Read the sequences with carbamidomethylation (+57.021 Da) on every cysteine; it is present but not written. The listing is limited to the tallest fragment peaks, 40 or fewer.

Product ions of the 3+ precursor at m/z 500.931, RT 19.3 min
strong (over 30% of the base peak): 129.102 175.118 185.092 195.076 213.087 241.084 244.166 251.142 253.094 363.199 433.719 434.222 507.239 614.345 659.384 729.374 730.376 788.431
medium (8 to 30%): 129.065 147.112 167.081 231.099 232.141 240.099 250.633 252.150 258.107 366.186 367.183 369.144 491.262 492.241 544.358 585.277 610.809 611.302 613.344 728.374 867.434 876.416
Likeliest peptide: VKFIHDQTSSNPK (fairly confident, 90%)
Mods: none; Intensity explained: 15%; Cleavages seen: 4 of 12; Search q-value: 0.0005; Source protein: Tricarboxylate transport protein, mitochondrial (Slc25a1, Q8JZU2); Location: 148-160; Precursor neutral mass: 1499.771 Da; Stretches of unproven order: V1-I4, D6-N11
Assigned peaks:
y1-H2O+ 129.102
y9++ 507.239
y2+ 244.166
y8+ 876.416
y1+ 147.112

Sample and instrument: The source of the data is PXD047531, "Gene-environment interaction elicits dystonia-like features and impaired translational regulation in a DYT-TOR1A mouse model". Sample origin: Mus musculus. The digesting enzyme was trypsin. The instrument in this experiment was Orbitrap Fusion; ions were fragmented by HCD.